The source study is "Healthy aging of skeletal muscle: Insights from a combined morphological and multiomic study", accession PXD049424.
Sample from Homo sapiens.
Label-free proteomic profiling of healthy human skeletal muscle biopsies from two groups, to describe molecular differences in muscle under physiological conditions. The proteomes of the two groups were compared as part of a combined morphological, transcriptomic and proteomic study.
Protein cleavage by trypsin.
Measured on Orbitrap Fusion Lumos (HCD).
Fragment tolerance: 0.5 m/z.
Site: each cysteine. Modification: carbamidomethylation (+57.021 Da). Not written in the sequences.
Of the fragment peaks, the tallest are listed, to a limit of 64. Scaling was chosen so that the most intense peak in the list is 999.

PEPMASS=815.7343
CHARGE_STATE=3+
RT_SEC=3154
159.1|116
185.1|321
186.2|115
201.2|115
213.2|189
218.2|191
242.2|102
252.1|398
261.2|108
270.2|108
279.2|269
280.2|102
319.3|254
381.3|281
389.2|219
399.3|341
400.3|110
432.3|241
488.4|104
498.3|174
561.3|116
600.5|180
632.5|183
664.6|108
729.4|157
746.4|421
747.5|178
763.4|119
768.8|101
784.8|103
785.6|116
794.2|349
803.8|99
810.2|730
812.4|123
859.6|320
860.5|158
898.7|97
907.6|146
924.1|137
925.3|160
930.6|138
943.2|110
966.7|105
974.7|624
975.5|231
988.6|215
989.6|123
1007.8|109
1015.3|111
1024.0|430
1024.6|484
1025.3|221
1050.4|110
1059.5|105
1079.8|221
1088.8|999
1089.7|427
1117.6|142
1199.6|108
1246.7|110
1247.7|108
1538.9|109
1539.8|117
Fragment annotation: 218.2 (y2), 319.3 (y3), 432.3 (y4), 561.3 (y5), 632.5 (y6), 746.4 (y7), 859.6 (y8), 988.6 (y9), 1117.6 (y10), 1246.7 (y11), 924.1 (y16^2), 974.7 (y17^2), 1024.0 (y18^2), 1088.8 (y19^2), 768.8 (y20^3), 270.2 (b2), 399.3 (b3), 498.3 (b4), 1199.6 (b10), 600.5 (b10^2), 794.2 (b13^2), 907.6 (b15^2), 943.2 (b16^2), 1007.8 (b17^2), 201.2 (y2-NH3), 252.1 (b2-H2O), 381.3 (b3-H2O), 898.7 (b15-H2O^2), 242.2 (a2), 729.4 (b12^2 or y7-NH3), 810.2 (precursor-H2O^3), 400.3 (b3 13C), 747.5 (y7 13C), 860.5 (y8 13C), 989.6 (y9 13C), 1247.7 (y11 13C)
Top candidate: (fo)-IKEVTERAEDEEEINAELTAK
Estimated probability: 0.85
PTMs: formylation on the N-terminus
Elemental formula: C102H169N27O42
Precursor mass error: -4.4 ppm
Matched intensity: 65%
Bonds covered: 15 of 20
Order taken from the database: E6-D10, A20-K21